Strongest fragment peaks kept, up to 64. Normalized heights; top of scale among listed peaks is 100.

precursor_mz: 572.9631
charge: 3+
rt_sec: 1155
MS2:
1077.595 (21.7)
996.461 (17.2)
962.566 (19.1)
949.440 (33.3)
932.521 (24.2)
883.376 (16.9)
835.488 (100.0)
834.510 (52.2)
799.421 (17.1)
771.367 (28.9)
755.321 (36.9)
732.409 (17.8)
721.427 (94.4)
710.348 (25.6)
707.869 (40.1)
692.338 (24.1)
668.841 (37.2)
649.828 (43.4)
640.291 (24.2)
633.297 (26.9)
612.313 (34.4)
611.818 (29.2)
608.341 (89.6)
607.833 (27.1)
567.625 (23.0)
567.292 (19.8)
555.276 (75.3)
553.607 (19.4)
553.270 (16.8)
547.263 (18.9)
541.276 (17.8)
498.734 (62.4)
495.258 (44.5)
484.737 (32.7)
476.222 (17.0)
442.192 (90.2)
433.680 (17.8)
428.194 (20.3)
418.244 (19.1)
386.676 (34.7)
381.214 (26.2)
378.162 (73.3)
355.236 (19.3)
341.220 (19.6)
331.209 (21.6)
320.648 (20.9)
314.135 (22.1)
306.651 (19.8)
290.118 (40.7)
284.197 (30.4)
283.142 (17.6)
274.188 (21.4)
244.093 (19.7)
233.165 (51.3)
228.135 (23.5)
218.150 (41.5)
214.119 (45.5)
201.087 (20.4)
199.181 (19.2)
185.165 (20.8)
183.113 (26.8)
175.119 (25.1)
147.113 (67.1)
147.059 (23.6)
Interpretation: C(cam)K(me)AEHDQLLLNYAK
Probability: 80%
Competing matches: C(cam)KAE(me)HDQLLLNYAK 10%
Localization is not certain.
Source protein: Lamin-B1 (LMNB1, P20700)
Protein's organism: Homo sapiens
Annotation (top candidate): y6 at 721.43; b7++ at 442.19; y5 at 608.34; b9++ at 555.28; b6++ at 378.16; y1 at 147.11; b8++ at 498.73; y7 at 834.51; y4 at 495.26; y2 at 218.15; y12++ at 707.87; b11++ at 668.84; b6 at 755.32; b10++ at 611.82; y10++ at 607.83; y3 at 381.21; b5 at 640.29; int(LN) at 228.14; p-NH3+++ 13C at 567.63; y9 at 1077.60; b5++ at 320.65; int(AE) at 201.09; p-NH3+++ at 567.29; int(DQ) at 244.09; int(LLN) at 341.22; int(QLL) at 355.24; y8 at 962.57; b7-NH3++ at 433.68; b8 at 996.46; b7 at 883.38

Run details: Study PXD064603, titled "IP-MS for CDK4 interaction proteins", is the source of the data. Material from Homo sapiens was analysed. The sample: strain: HEK-293T; material: cells; genotype: Flag empty vector; treatment: anti-Flag immunoprecipitation; time: 48 h after transfection; extract: Flag M2-agarose pull-down, SDS-PAGE. Protease: trypsin. Spectra were recorded on Orbitrap Fusion Lumos using HCD fragmentation.